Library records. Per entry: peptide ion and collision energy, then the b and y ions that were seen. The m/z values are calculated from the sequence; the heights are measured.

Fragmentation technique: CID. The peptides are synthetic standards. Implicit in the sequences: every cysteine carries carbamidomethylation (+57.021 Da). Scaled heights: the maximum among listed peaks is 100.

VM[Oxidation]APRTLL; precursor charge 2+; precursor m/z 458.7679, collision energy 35
132.102: 1 <y(1)>
245.186: 1 <y(2)>
247.111: 35 <b(2)>
286.155: 1 <b(5)++>
300.197: 2 <y(5)++>
318.148: 20 <b(3)>
335.716: 1 <y(6)++>
336.679: 3 <b(6)++>
346.234: 1 <y(3)>
393.221: 46 <b(7)++>
409.234: 18 <y(7)++>
415.201: 1 <b(4)>
502.335: 2 <y(4)>
571.302: 1 <b(5)>
599.388: 48 <y(5)>
670.425: 100 <y(6)>
785.434: 12 <b(7)>
817.460: 5 <y(7)>

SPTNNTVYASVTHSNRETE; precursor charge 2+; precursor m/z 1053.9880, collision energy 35
378.151: 1 <y(3)>
400.183: 1 <b(4)>
514.226: 3 <b(5)>
534.252: 4 <y(4)>
580.271: 5 <y(10)++>
615.273: 3 <b(6)>
648.295: 10 <y(5)>
697.321: 14 <y(12)++>
714.342: 5 <b(7)>
730.344: 1 <b(14)++>
735.327: 45 <y(6)>
746.855: 2 <y(13)++>
787.366: 2 <b(15)++>
797.379: 5 <y(14)++>
854.400: 10 <y(15)++>
865.416: 11 <b(16)++>
872.386: 44 <y(7)>
877.405: 4 <b(8)>
911.422: 27 <y(16)++>
929.938: 31 <b(17)++>
948.442: 8 <b(9)>
961.946: 31 <y(17)++>
973.433: 78 <y(8)>
980.461: 39 <b(18)++>
1010.472: 12 <y(18)++>
1072.502: 18 <y(9)>
1134.543: 3 <b(11)>
1159.534: 69 <y(10)>
1230.571: 53 <y(11)>
1235.590: 4 <b(12)>
1372.649: 18 <b(13)>
1393.634: 100 <y(12)>
1459.681: 9 <b(14)>
1492.703: 27 <y(13)>
1573.724: 4 <b(15)>
1593.750: 12 <y(14)>
1707.793: 4 <y(15)>
1729.825: 1 <b(16)>
1821.836: 3 <y(16)>
1922.884: 2 <y(17)>

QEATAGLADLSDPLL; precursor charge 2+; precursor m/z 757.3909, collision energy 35
245.186: 4 <y(2)>
258.108: 2 <b(2)>
329.146: 8 <b(3)>
342.239: 52 <y(3)>
430.193: 9 <b(4)>
457.266: 50 <y(4)>
501.230: 9 <b(5)>
544.298: 54 <y(5)>
558.252: 6 <b(6)>
657.382: 44 <y(6)>
671.336: 71 <b(7)>
742.373: 41 <b(8)>
772.409: 47 <y(7)>
843.446: 100 <y(8)>
857.400: 49 <b(9)>
956.530: 6 <y(9)>
970.484: 88 <b(10)>
1013.551: 27 <y(10)>
1057.516: 66 <b(11)>
1084.589: 17 <y(11)>
1172.543: 72 <b(12)>
1185.636: 14 <y(12)>
1256.673: 2 <y(13)>
1269.596: 6 <b(13)>
1382.680: 7 <b(14)>
1385.716: 1 <y(14)>

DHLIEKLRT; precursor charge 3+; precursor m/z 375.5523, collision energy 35
120.066: 3 <y(1)>
127.050: 1 <b(2)++>
195.129: 5 <y(3)++>
240.134: 7 <b(4)++>
253.093: 15 <b(2)>
259.176: 24 <y(4)++>
276.167: 11 <y(2)>
304.656: 2 <b(5)++>
323.698: 7 <y(5)++>
366.177: 17 <b(3)>
368.703: 4 <b(6)++>
380.240: 7 <y(6)++>
389.251: 60 <y(3)>
425.245: 3 <b(7)++>
436.782: 100 <y(7)++>
479.261: 11 <b(4)>
503.296: 11 <b(8)++>
505.311: 20 <y(8)++>
517.346: 18 <y(4)>
608.304: 12 <b(5)>
646.388: 6 <y(5)>
736.399: 1 <b(6)>
759.472: 1 <y(6)>
849.483: 1 <b(7)>

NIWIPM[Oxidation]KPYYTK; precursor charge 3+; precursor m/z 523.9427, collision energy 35
228.134: 7 <b(2)>
248.160: 1 <y(2)>
287.647: 1 <y(4)++>
336.174: 1 <y(5)++>
400.221: 1 <y(6)++>
411.224: 1 <y(3)>
414.214: 2 <b(3)>
450.244: 1 <b(7)++>
473.739: 1 <y(7)++>
498.770: 1 <b(8)++>
527.298: 1 <b(4)>
574.287: 1 <y(4)>
578.807: 6 <y(9)++>
580.302: 1 <b(9)++>
661.834: 1 <b(10)++>
671.340: 1 <y(5)>
671.847: 100 <y(10)++>
712.358: 1 <b(11)++>
728.389: 1 <y(11)++>
771.386: 1 <b(6)>
799.435: 1 <y(6)>
899.481: 1 <b(7)>
946.470: 1 <y(7)>
1043.523: 1 <y(8)>

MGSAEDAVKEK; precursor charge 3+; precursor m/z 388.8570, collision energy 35
138.581: 1 <y(2)++>
147.113: 2 <y(1)>
189.069: 5 <b(2)>
202.629: 1 <y(3)++>
252.163: 1 <y(4)++>
276.101: 2 <b(3)>
276.155: 2 <y(2)>
287.682: 6 <y(5)++>
345.195: 4 <y(6)++>
347.138: 1 <b(4)>
404.250: 2 <y(3)>
409.716: 2 <y(7)++>
445.208: 7 <b(9)++>
445.235: 7 <y(8)++>
476.181: 1 <b(5)>
488.751: 23 <y(9)++>
503.319: 2 <y(4)>
509.729: 7 <b(10)++>
517.262: 100 <y(10)++>
574.356: 1 <y(5)>
591.208: 2 <b(6)>
662.245: 1 <b(7)>
689.383: 1 <y(6)>
761.313: 1 <b(8)>
818.425: 1 <y(7)>
889.408: 1 <b(9)>
889.463: 1 <y(8)>

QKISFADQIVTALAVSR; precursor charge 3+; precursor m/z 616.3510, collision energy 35
175.119: 2 <y(1)>
181.113: 1 <y(3)++>
229.142: 1 <b(4)++>
257.161: 4 <b(2)>
262.151: 17 <y(2)>
273.174: 1 <y(5)++>
338.195: 1 <b(6)++>
359.216: 6 <y(7)++>
361.219: 51 <y(3)>
370.245: 5 <b(3)>
408.751: 11 <y(8)++>
432.257: 73 <y(4)>
457.277: 26 <b(4)>
459.738: 10 <b(8)++>
465.293: 5 <y(9)++>
516.280: 55 <b(9)++>
529.322: 10 <y(10)++>
545.341: 74 <y(5)>
565.814: 34 <b(10)++>
586.835: 12 <y(11)++>
604.345: 82 <b(5)>
616.338: 1 <b(11)++>
616.378: 1 <y(6)>
622.354: 3 <y(12)++>
651.856: 48 <b(12)++>
675.382: 7 <b(6)>
708.398: 31 <b(13)++>
717.425: 100 <y(7)>
739.404: 3 <y(14)++>
743.917: 41 <b(14)++>
790.409: 9 <b(7)>
793.451: 45 <b(15)++>
795.946: 77 <y(15)++>
816.494: 86 <y(8)>
836.967: 32 <b(16)++>
918.468: 12 <b(8)>
929.578: 9 <y(9)>
1031.552: 10 <b(9)>
1057.636: 2 <y(10)>
1130.620: 4 <b(10)>
1172.663: 1 <y(11)>
1231.668: 1 <b(11)>
1302.705: 1 <b(12)>
1477.801: 1 <y(14)>

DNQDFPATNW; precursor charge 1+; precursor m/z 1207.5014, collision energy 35
358.136: 1 <b(3)>
420.188: 1 <y(3)>
473.163: 1 <b(4)>
491.225: 1 <y(4)>
588.278: 100 <y(5)>
620.231: 6 <b(5)>
717.284: 3 <b(6)>
735.346: 19 <y(6)>
788.321: 9 <b(7)>
850.373: 4 <y(7)>
889.369: 21 <b(8)>
978.432: 5 <y(8)>
1003.412: 30 <b(9)>
1092.474: 2 <y(9)>

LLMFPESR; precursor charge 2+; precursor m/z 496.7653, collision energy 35
175.119: 1 <y(1)>
227.175: 32 <b(2)>
244.627: 1 <y(4)++>
262.151: 2 <y(2)>
318.161: 1 <y(5)++>
358.216: 15 <b(3)>
383.681: 10 <y(6)++>
391.194: 1 <y(3)>
440.223: 3 <y(7)++>
488.246: 48 <y(4)>
505.284: 6 <b(4)>
602.337: 1 <b(5)>
635.315: 42 <y(5)>
731.380: 1 <b(6)>
766.355: 100 <y(6)>
818.412: 1 <b(7)>
879.439: 2 <y(7)>

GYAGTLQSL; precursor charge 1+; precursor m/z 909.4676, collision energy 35
292.129: 1 <b(3)>
347.193: 10 <y(3)>
349.151: 2 <b(4)>
450.198: 10 <b(5)>
460.277: 14 <y(4)>
561.324: 13 <y(5)>
563.282: 49 <b(6)>
618.346: 29 <y(6)>
689.383: 88 <y(7)>
691.341: 83 <b(7)>
778.373: 100 <b(8)>

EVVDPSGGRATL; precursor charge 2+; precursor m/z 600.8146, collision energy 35
229.118: 12 <b(2)>
233.150: 4 <y(2)>
304.187: 2 <y(3)>
328.187: 8 <b(3)>
331.185: 1 <y(7)++>
379.711: 64 <y(8)++>
437.225: 29 <y(9)++>
443.214: 24 <b(4)>
449.225: 1 <b(9)++>
460.288: 2 <y(4)>
484.743: 1 <b(10)++>
486.759: 24 <y(10)++>
517.309: 8 <y(5)>
535.267: 19 <b(11)++>
536.293: 2 <y(11)++>
540.266: 1 <b(5)>
574.331: 22 <y(6)>
627.298: 6 <b(6)>
661.363: 8 <y(7)>
684.320: 1 <b(7)>
741.341: 1 <b(8)>
758.416: 100 <y(8)>
873.442: 48 <y(9)>
897.442: 2 <b(9)>
968.480: 3 <b(10)>
972.511: 20 <y(10)>
1069.527: 1 <b(11)>
1071.579: 1 <y(11)>